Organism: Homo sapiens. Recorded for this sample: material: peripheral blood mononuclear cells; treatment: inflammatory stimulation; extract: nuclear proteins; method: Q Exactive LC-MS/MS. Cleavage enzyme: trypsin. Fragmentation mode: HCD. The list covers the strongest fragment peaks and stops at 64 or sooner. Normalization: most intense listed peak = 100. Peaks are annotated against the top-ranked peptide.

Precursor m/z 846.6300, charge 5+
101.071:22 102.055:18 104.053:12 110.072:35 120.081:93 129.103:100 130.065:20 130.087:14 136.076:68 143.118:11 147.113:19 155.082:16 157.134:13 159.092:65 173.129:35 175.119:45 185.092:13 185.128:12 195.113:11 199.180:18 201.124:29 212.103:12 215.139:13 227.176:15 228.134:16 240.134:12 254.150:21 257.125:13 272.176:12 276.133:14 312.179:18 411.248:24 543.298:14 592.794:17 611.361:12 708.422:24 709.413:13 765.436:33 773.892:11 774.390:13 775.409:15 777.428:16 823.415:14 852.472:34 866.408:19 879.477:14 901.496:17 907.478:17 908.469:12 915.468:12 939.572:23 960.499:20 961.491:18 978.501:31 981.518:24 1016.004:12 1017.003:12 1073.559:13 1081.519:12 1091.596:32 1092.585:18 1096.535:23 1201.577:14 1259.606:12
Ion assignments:
  101.071 imm. Q
  102.055 imm. E
  104.053 imm. M
  110.072 imm. H
  120.081 imm. F
  136.076 imm. Y
  155.082 GP internal
  157.134 LA-28 internal
  159.092 imm. W
  173.129 SI-28 internal
  175.119 y1
  185.092 PS internal
  185.128 LA internal
  199.180 IL-28 internal
  201.124 SI internal
  227.176 IL internal
  228.134 IGG internal
  257.125 QQ internal
  276.133 FQ internal
  312.179 y2
  411.248 y3
  611.361 y5
  708.422 y6
  765.436 y7
  777.428 b6
  852.472 y8
  866.408 y15^2
  960.499 b9-18
  961.491 b9-17
  978.501 b9
  981.518 y9
  1016.004 y17^2
  1073.559 b10-18
  1081.519 y18^2
  1091.596 b10
  1096.535 y10
  1259.606 y11
What it could be:
* KYSVWIGGSILASLSTFQQMWISKQEYDESGPSIVHR with an M+1 precursor: 0.90
Modified residues: none
Formula: C192H291N49O57S
Monoisotopic mass: 4227.1099 Da
Explained intensity: 66%
Cleavages seen: 16 of 36
Precursor neutral mass: 4228.114 Da (M+1 peak)